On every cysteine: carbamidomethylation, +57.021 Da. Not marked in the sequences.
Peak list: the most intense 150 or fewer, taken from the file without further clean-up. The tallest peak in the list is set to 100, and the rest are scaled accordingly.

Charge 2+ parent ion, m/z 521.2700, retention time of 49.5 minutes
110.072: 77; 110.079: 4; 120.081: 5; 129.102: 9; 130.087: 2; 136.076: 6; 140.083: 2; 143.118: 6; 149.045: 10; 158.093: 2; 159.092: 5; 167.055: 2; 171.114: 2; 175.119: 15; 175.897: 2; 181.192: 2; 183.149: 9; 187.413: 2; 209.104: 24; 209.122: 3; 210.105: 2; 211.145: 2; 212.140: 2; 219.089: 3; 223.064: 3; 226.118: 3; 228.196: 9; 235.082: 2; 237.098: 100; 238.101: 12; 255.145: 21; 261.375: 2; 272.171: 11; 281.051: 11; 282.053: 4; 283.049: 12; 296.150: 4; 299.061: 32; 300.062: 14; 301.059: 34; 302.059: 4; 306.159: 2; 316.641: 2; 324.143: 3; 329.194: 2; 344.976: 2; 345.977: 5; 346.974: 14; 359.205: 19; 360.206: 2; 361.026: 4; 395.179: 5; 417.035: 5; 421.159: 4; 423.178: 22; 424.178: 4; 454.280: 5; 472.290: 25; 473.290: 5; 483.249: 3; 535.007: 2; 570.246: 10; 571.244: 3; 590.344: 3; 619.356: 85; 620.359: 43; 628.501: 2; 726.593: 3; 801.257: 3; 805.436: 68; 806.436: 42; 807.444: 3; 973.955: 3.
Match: [+42.0106]-GHWFLSPR
Assignment confidence: 90%
Precursor error: +6.0 ppm
Cleavages seen: 6 of 7
Assignments: 175.119 -> y1 | 272.171 -> y2 | 359.205 -> y3 | 472.290 -> y4 | 619.356 -> y5 | 805.436 -> y6 | 237.098 -> b2 | 423.178 -> b3 | 570.246 -> b4 | 158.093 -> y1-NH3 | 255.145 -> y2-NH3 | 454.280 -> y4-H2O | 219.089 -> b2-H2O | 209.104 -> a2 | 395.179 -> a3 | 296.150 -> int. HW-CO | 324.143 -> int. HW | 110.072 -> immonium H | 120.081 -> immonium F | 159.092 -> immonium W | 210.105 -> a2 13C | 238.101 -> b2 13C | 360.206 -> y3 13C | 424.178 -> b3 13C | 473.290 -> y4 13C | 620.359 -> y5 13C | 806.436 -> y6 13C | 807.444 -> y6 13C2

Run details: Sample from Homo sapiens. Proteins were digested with trypsin. These are HCD spectra.